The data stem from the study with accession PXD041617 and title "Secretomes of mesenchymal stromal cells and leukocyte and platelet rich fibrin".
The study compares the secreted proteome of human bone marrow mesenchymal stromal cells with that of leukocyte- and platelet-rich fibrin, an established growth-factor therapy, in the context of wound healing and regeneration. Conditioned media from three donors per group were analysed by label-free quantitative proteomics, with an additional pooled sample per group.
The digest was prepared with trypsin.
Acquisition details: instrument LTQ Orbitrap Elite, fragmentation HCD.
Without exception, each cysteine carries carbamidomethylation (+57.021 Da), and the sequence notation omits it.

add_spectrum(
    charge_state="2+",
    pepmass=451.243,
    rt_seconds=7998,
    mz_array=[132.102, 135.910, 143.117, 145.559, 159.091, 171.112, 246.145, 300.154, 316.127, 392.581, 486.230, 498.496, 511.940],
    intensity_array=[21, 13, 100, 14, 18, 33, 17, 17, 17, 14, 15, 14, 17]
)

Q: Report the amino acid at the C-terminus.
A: L/I, that is, leucine or isoleucine.

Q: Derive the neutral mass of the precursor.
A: 900.471 Da. Working: subtract the proton mass 1.00728 from the m/z, then multiply by 2.

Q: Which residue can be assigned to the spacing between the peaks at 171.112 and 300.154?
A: Observed 129.042, residue mass 129.043, matched to glutamate (E).

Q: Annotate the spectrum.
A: 132.102 = y(1) +I; 246.145 = y(2) +N; 171.112 = b(2) +GL; 300.154 = b(3) +E; 486.230 = b(4) +W; 143.117 = a(2); 316.127 = internal-EW; 159.091 = imm W

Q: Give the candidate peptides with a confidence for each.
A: GLEWVANI
Confidence in the match: 98%

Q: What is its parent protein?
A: Immunoglobulin heavy variable 3-7 (IGHV3-7, P01780), residues 63 to 70.